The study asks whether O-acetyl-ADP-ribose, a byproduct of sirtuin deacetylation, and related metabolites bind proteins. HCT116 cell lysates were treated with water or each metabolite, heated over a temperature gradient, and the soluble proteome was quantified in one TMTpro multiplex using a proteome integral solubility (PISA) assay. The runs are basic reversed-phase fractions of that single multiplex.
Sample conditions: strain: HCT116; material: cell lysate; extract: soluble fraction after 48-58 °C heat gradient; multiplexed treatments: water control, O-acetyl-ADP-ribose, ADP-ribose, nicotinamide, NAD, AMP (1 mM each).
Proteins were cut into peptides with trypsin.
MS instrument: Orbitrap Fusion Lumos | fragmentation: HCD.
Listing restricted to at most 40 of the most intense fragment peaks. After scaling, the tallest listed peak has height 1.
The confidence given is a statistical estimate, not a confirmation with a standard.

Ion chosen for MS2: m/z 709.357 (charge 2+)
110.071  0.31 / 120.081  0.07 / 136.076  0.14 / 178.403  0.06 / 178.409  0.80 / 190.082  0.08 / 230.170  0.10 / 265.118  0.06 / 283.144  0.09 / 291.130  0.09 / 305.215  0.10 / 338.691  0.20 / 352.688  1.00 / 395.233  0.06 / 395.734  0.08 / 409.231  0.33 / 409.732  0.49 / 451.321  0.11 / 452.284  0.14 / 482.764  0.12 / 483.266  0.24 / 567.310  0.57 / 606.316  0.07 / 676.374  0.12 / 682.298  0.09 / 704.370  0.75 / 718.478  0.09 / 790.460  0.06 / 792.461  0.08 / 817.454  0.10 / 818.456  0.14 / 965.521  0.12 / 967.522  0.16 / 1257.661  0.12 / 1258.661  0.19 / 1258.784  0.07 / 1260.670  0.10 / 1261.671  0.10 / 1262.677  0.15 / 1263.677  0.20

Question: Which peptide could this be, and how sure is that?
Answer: (tmtpro)-FDHIFYTGN
Confidence: 99%
Other possibilities: none in contention

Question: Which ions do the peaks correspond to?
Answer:
110.07,immonium H
120.08,immonium F
136.08,immonium Y
190.08,y2
291.13,y3
305.22,tag ion
409.23,b4^2
452.28,b1
482.76,b5^2
567.31,b2
676.37,a3
704.37,b3
817.45,b4